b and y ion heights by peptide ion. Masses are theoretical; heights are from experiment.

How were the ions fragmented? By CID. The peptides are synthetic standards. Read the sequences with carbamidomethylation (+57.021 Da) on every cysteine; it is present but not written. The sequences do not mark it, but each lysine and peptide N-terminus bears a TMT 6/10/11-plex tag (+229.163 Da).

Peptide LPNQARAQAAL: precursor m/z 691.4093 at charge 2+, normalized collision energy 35
315.19 14 y6²⁺
343.25 30 b1
455.28 6 b6²⁺
490.80 2 b7²⁺
520.29 2 y10²⁺
554.35 9 b3
590.34 14 b9²⁺
625.86 26 b10²⁺
629.37 2 y6
700.41 3 y7
753.45 3 b5
828.47 2 y8
909.55 2 b6
942.51 2 y9
1039.56 100 y10

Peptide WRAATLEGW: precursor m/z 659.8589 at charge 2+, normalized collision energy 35
205.10 4 y1
262.12 8 y2
357.72 1 b4²⁺
391.16 3 y3
408.24 6 b5²⁺
416.25 3 b1
464.78 11 b6²⁺
529.30 100 b7²⁺
557.81 38 b8²⁺
572.35 4 b2
643.39 2 b3
714.42 3 b4
815.47 5 b5
903.47 5 y8
928.56 9 b6
1057.60 14 b7
1114.62 9 b8

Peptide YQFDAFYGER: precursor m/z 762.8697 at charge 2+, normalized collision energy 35
361.18 2 y3
393.23 9 b1
521.29 10 b2
524.25 4 y4
668.36 5 b3
671.31 2 y5
742.35 100 y6
783.39 88 b4
854.42 13 b5
857.38 7 y7
1001.49 21 b6
1004.45 10 y8
1132.51 14 y9
1164.56 12 b7
1221.58 5 b8
1350.62 16 b9

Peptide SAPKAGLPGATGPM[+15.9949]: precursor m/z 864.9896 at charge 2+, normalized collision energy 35
263.11 4 y2
317.20 3 b1
320.13 4 y3
388.24 5 b2
421.18 6 y4
485.29 4 b3
542.35 16 b7²⁺
590.88 1 b8²⁺
619.39 6 b9²⁺
646.29 44 y7
654.91 26 b10²⁺
671.37 2 y12²⁺
705.43 45 b11²⁺
706.89 3 y13²⁺
733.94 42 b12²⁺
759.37 2 y8
782.47 11 b13²⁺
816.39 3 y9
842.55 8 b4
913.59 9 b5
970.61 11 b6
1083.69 100 b7
1180.75 1 b8
1237.77 4 b9
1308.80 16 b10
1341.74 8 y12
1409.85 8 b11
1412.78 2 y13
1466.87 9 b12

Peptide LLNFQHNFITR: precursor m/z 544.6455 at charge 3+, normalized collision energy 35
175.12 6 y1
276.17 11 y2
343.25 12 b1
389.25 15 y3
394.21 56 y6²⁺
456.34 21 b2
458.24 2 y7²⁺
491.79 36 b6²⁺
531.78 10 y8²⁺
536.32 46 y4
548.81 12 b7²⁺
570.38 87 b3
588.80 2 y9²⁺
622.34 29 b8²⁺
645.34 4 y10²⁺
650.36 100 y5
678.88 13 b9²⁺
717.45 36 b4
729.41 6 b10²⁺
787.42 78 y6
845.51 66 b5
915.48 7 y7

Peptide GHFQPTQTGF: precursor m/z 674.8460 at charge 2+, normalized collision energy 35
324.16 2 y3
398.72 2 b5²⁺
424.25 6 b2
449.24 5 b6²⁺
452.21 4 y4
513.27 26 b7²⁺
553.26 3 y5
563.80 26 b8²⁺
571.32 13 b3
592.31 32 b9²⁺
650.31 56 y6
699.38 100 b4
778.37 5 y7
796.43 2 b5
897.48 11 b6
925.44 2 y8
1025.54 9 b7

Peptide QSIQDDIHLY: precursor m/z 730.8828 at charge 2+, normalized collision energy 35
432.22 7 y3
545.31 11 y4
558.34 2 b3
583.80 100 b8²⁺
640.35 60 b9²⁺
660.34 4 y5
686.40 2 b4
801.43 8 b5
916.46 31 b6
1029.54 33 b7
1166.60 2 b8

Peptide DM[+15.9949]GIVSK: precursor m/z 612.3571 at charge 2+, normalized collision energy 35
345.20 100 b1
376.28 7 y1
463.31 17 y2
492.23 4 b2
549.25 2 b3
562.38 18 y3
662.34 9 b4
675.46 2 y4
732.48 10 y5
761.41 9 b5
848.44 3 b6
879.52 55 y6

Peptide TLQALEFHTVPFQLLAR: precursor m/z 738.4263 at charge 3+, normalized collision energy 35
444.30 2 b2
472.32 2 y4
572.36 12 b3
585.33 22 b8²⁺
591.34 5 y10²⁺
635.85 30 b9²⁺
643.40 10 b4
664.88 6 y11²⁺
685.39 12 b10²⁺
747.45 2 y6
756.48 7 b5
807.45 1 b12²⁺
844.50 100 y7
871.48 4 b13²⁺
885.52 42 b6
928.02 4 b14²⁺
943.57 26 y8
984.56 4 b15²⁺
1020.08 6 b16²⁺
1032.59 29 b7
1044.62 30 y9
1181.68 5 y10
1328.75 1 y11

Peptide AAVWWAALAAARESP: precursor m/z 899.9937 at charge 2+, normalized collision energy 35
301.21 14 b1
372.24 34 b2
443.24 9 y9²⁺
471.31 54 b3
488.25 4 y4
559.28 7 y5
630.32 16 y6
657.39 42 b4
701.36 23 y7
714.38 2 y13²⁺
734.42 30 b12²⁺
798.95 45 b13²⁺
814.44 20 y8
842.46 100 b14²⁺
843.47 31 b5
885.48 29 y9
914.51 21 b6
956.52 43 y10
985.55 33 b7
1098.63 23 b8
1142.60 55 y11
1169.67 16 b9
1240.70 9 b10
1311.74 4 b11
1328.67 63 y12
1427.74 21 y13
1467.84 1 b12
1498.78 18 y14

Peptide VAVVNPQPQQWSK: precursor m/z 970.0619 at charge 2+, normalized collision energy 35
329.24 17 b1
376.28 7 y1
400.28 39 b2
463.31 13 y2
499.34 58 b3
501.78 3 y6²⁺
598.41 55 b4
614.34 6 y8²⁺
649.39 15 y3
712.46 96 b5
777.45 7 y4
805.95 1 y12²⁺
809.51 5 b6
905.50 2 y5
937.57 46 b7
1002.56 68 y6
1130.62 6 y7
1162.68 3 b9
1227.67 100 y8
1290.74 7 b10
1341.71 55 y9
1440.78 30 y10
1476.82 5 b11
1539.85 7 y11
1563.85 5 b12
1610.89 11 y12

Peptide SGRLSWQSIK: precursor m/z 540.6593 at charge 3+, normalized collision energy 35
265.67 14 b3²⁺
317.20 3 b1
322.21 6 b4²⁺
365.72 11 b5²⁺
374.22 3 b2
376.28 72 y1
445.77 3 y5²⁺
458.76 8 b6²⁺
489.36 47 y2
522.79 44 b7²⁺
530.32 42 b3
545.83 8 y7²⁺
566.31 28 b8²⁺
576.39 100 y3
622.85 28 b9²⁺
623.88 3 y8²⁺
643.41 3 b4
652.39 17 y9²⁺
704.45 22 y4
730.44 8 b5
890.53 8 y5
916.52 3 b6
977.56 6 y6
1044.58 3 b7
1090.65 3 y7
1244.69 6 b9

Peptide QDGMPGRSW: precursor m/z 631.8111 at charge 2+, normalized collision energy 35
205.10 2 y1
292.13 4 y2
358.23 10 b1
448.23 1 y3
473.26 99 b2
486.25 34 b7²⁺
505.25 2 y4
529.77 11 b8²⁺
530.28 24 b3
602.30 20 y5
661.32 34 b4
733.35 3 y6
758.37 2 b5
790.37 100 y7
815.39 3 b6
905.39 11 y8

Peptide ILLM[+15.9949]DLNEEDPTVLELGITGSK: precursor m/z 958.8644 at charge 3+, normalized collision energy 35
343.25 45 b1
376.28 100 y1
456.34 9 b2
463.31 36 y2
520.33 100 y3
569.42 18 b3
573.85 36 y9²⁺
621.38 55 y4
623.38 36 y10²⁺
673.91 9 y11²⁺
716.46 18 b4
722.43 9 y12²⁺
734.46 36 y5
791.48 55 y6
831.48 9 b5
844.47 18 y14²⁺
904.57 36 y7
908.99 18 y15²⁺
944.57 36 b6
1033.61 27 y8
1058.61 9 b7
1080.07 18 y18²⁺
1146.69 9 y9
1316.70 27 b9
1431.72 55 b10
1728.89 18 b13
1841.98 9 b14